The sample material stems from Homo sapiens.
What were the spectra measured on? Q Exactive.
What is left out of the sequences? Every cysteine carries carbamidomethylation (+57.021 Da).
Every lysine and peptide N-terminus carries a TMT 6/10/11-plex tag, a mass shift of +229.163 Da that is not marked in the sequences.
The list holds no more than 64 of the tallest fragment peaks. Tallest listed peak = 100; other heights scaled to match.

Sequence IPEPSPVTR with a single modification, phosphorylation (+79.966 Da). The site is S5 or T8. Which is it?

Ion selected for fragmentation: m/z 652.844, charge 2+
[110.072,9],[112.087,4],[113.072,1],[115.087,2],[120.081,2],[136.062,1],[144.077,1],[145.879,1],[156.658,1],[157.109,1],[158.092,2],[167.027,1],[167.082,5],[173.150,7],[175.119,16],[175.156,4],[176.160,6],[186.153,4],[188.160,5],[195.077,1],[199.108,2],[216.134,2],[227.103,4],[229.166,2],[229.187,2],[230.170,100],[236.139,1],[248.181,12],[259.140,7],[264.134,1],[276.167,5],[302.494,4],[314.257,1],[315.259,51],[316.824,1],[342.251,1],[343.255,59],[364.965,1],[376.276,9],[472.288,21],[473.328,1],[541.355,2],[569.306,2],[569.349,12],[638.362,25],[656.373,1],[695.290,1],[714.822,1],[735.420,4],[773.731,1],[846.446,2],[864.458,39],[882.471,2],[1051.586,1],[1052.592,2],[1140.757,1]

Putting the modification on S5 matches y2 at 276.167 and y4 at 472.288; putting it on T8 does not. S5 is the site: IPEPS(+79.97)PVTR.

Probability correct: 0.99
Fragment ions:
112.087: immonium R-NH3
157.109: y1-H2O
158.092: y1-NH3
175.119: y1
199.108: int. PE-CO
227.103: int. PE
230.170: tag ion
259.140: y2-NH3
276.167: y2
315.259: a1
343.255: b1
472.288: y4
541.355: a3
569.349: b3
638.362: y6-H3PO4
735.420: b5-H3PO4
864.458: y8-H3PO4